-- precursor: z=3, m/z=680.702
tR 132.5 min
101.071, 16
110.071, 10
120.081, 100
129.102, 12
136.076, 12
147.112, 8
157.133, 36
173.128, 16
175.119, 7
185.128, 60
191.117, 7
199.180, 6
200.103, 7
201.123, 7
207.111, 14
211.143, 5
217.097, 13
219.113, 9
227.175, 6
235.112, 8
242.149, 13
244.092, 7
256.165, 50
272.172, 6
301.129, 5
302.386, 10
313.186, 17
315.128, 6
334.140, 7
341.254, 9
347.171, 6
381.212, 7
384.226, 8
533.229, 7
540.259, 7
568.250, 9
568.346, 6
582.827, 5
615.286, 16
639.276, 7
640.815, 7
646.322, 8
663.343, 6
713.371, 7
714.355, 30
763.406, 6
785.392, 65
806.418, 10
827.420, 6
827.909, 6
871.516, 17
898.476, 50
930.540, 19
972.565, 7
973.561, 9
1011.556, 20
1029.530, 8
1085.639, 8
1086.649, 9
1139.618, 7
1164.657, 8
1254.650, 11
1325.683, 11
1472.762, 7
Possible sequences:
1) IAALQAFADQLIAVD[-18.0106]HYAK: very likely
Modified residues: dehydration on D15
Elemental formula: C95H146N24O26
Theoretical neutral mass: 2039.0840 Da
Share of listed intensity explained: 74%
Bonds covered: 13 of 18
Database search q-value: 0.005
Observed mass: 2039.084 Da
Residues the ladder does not order: I1-A2, L4-A6, D15-H16, Y17-A18
Fragment matches:
101.071, 16 (imm(Q))
110.071, 10 (imm(H))
120.081, 100 (imm(F))
129.102, 12 (y1-H2O+)
136.076, 12 (imm(Y))
147.112, 8 (y1+)
157.133, 36 (a2+)
173.128, 16 (n/a)
175.119, 7 (n/a)
185.128, 60 (b2+)
191.117, 7 (internal AF-CO)
199.180, 6 (internal LI-CO)
200.103, 7 (internal QA)
201.123, 7 (y2-NH3+)
207.111, 14 (n/a)
211.143, 5 (n/a)
217.097, 13 (n/a)
219.113, 9 (internal AF)
227.175, 6 (internal LI)
235.112, 8 (n/a)
242.149, 13 (internal LQ)
244.092, 7 (internal DQ)
256.165, 50 (b3+)
272.172, 6 (n/a)
301.129, 5 (internal HY)
302.386, 10 (n/a)
313.186, 17 (internal ALQ)
315.128, 6 (internal ADQ)
334.140, 7 (internal FAD)
341.254, 9 (n/a)
347.171, 6 (internal QAF)
381.212, 7 (y3+)
384.226, 8 (internal AALQ)
533.229, 7 (n/a)
540.259, 7 (n/a)
568.250, 9 (n/a)
568.346, 6 (b6+)
582.827, 5 (n/a)
615.286, 16 (y5+)
639.276, 7 (n/a)
640.815, 7 (n/a)
646.322, 8 (n/a)
663.343, 6 (y12++)
713.371, 7 (n/a)
714.355, 30 (y6+)
763.406, 6 (n/a)
785.392, 65 (y7+)
806.418, 10 (n/a)
827.420, 6 (y15-H2O++)
827.909, 6 (y15-NH3++)
871.516, 17 (n/a)
898.476, 50 (y8+)
930.540, 19 (n/a)
972.565, 7 (n/a)
973.561, 9 (n/a)
1011.556, 20 (y9+)
1029.530, 8 (b10+)
1085.639, 8 (n/a)
1086.649, 9 (n/a)
1139.618, 7 (y10+)
1164.657, 8 (n/a)
1254.650, 11 (y11+)
1325.683, 11 (y12+)
1472.762, 7 (y13+)

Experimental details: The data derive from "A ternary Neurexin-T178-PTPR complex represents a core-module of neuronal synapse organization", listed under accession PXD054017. Species in the dataset: Mus musculus and Rattus norvegicus. Recorded for this sample: material: brain membrane fraction; treatment: none (input membranes); method: Q Exactive HF-X, HCD top25. The enzyme used for digestion was trypsin. The experiment used HCD for fragmentation.